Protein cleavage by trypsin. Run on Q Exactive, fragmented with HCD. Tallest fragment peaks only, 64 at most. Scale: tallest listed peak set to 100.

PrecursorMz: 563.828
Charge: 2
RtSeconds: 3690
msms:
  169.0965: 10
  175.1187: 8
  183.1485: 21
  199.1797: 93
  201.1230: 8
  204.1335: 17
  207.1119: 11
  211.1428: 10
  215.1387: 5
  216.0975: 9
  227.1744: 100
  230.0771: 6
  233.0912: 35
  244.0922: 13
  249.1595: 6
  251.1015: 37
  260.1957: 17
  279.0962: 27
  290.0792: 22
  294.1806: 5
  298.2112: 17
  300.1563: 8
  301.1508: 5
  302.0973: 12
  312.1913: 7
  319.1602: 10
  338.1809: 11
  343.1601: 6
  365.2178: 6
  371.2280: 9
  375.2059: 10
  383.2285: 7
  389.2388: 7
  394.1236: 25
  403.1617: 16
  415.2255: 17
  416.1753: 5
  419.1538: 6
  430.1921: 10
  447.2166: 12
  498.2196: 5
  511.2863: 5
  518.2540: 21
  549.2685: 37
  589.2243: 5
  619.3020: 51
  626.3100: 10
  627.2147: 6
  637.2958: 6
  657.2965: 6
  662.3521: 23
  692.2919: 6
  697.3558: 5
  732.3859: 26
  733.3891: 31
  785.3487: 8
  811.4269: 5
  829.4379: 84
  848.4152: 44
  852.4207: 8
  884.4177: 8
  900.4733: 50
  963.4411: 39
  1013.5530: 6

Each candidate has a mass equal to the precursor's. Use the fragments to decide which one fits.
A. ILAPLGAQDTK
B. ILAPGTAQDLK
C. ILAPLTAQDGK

Chosen: C (ILAPLTAQDGK). The b and y ion matches total 8 for A, 9 for B and 12 for C.

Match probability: 0.99
Fragment assignments:
- internal AP, 169.0965
- internal PL-CO, 183.1485
- a2, 199.1797
- y2, 204.1335
- internal PL, 211.1428
- internal LT, 215.1387
- internal QD-CO, 216.0975
- b2, 227.1744
- internal QD, 244.0922
- internal PLT-H2O, 294.1806
- b3, 298.2112
- y3-H2O, 301.1508
- internal PLT, 312.1913
- y3, 319.1602
- internal APLT, 383.2285
- y8²⁺, 415.2255
- internal TAQD, 416.1753
- y4-NH3, 430.1921
- y4, 447.2166
- internal PLTAQ, 511.2863
- y5, 518.2540
- y6, 619.3020
- internal PLTAQD, 626.3100
- y7, 732.3859
- y8-H2O, 811.4269
- y8, 829.4379
- y9, 900.4733
- y10, 1013.5530